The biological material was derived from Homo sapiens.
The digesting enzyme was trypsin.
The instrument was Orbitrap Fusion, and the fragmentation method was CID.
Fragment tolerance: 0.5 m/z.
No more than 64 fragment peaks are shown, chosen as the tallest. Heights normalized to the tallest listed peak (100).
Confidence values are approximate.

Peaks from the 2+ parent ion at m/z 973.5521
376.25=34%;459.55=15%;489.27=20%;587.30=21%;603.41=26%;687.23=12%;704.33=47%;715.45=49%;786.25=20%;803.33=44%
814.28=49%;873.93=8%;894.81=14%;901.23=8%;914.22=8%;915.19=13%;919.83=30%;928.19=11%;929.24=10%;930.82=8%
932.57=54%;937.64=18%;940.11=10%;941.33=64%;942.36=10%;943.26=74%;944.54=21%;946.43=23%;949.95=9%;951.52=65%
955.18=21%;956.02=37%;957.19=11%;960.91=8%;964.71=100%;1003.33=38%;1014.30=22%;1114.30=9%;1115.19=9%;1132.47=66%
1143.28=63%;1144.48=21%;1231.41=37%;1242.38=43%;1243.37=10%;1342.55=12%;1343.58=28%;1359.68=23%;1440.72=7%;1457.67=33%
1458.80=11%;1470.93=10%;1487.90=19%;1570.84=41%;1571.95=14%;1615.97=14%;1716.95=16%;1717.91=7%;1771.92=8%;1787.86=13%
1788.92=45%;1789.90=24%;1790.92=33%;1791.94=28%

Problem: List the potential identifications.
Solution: [TMT6plex]-TQQQVEAEVTNIK[TMT6plex]
Est. probability: 0.99

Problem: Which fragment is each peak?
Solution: y1 at 376.25, y2 at 489.27, b3 at 587.30, y3 at 603.41, a4 or y4-NH3 at 687.23, y4 at 704.33, b4 at 715.45, a5 or y5-NH3 at 786.25, y5 at 803.33, b5 at 814.28, y6-H2O at 914.22, y6 at 932.57, b6 at 943.26, parent-H2O²⁺ at 964.71, y7 at 1003.33, b7 at 1014.30, y8 at 1132.47, b8 at 1143.28, y9 at 1231.41, b9 at 1242.38, b9 isotope at 1243.37, y10-NH3 at 1342.55, b10 at 1343.58, y10 at 1359.68, b11-NH3 at 1440.72, b11 at 1457.67, b11 isotope at 1458.80, y11 at 1487.90, b12 at 1570.84, b12 isotope at 1571.95, y12 at 1615.97

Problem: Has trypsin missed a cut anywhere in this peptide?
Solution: No missed sites.

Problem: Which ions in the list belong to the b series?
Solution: b3, b4, b5, b6, b7, b8, b9, b10, b11 and b12.

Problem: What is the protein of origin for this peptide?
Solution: COP9 signalosome complex subunit 7b (COPS7B, Q9H9Q2), residues 205 to 217.

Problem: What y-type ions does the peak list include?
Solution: y1, y2, y3, y4, y5, y6, y7, y8, y9, y10, y11 and y12.